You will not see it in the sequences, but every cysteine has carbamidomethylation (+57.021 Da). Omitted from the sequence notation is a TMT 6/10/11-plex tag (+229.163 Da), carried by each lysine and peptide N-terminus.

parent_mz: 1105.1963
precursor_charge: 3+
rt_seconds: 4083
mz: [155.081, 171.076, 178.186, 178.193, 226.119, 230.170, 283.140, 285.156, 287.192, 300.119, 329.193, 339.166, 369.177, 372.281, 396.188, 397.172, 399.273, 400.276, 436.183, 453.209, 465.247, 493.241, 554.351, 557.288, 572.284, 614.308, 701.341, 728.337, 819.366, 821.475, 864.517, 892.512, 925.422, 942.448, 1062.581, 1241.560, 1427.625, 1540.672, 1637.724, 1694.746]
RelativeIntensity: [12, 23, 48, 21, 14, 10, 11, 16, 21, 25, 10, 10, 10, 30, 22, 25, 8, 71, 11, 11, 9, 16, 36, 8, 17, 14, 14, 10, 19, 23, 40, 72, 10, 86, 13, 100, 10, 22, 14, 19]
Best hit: GLPGPP(+15.99)GAP(+15.99)GPQGFQGPP(+15.99)GEP(+15.99)GEP(+15.99)GASGPMGPR
Estimated confidence: moderate, 65%
Alternative assignments: other (very weak, 35%)
Precursor neutral mass: 3312.567 Da
Marked peaks: 155.081 is PG internal, 171.076 is P(+15.99)G internal, 226.119 is PQ internal, 230.170 is cleaved tag, 283.140 is GPQ internal, 287.192 is b1, 300.119 is P(+15.99)GE internal, 329.193 is y3, 339.166 is PP(+15.99)GA internal, 372.281 is a2, 396.188 is P(+15.99)GPQ internal, 397.172 is PP(+15.99)GE internal, 400.276 is b2, 453.209 is P(+15.99)GPQG internal, 493.241 is PGPP(+15.99)GA internal, 554.351 is b4, 557.288 is y5, 614.308 is y6, 701.341 is y7, 819.366 is y17^2+, 821.475 is b7, 864.517 is a8, 892.512 is b8, 925.422 is y10-NH3, 942.448 is y10, 1062.581 is b10, 1241.560 is y13, 1427.625 is y15, 1540.672 is y16, 1637.724 is y17, 1694.746 is y18

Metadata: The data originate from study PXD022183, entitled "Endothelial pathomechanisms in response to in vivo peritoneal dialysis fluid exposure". Species sampled: Homo sapiens. Protease used: trypsin. MS instrument: Q Exactive | fragmentation: HCD.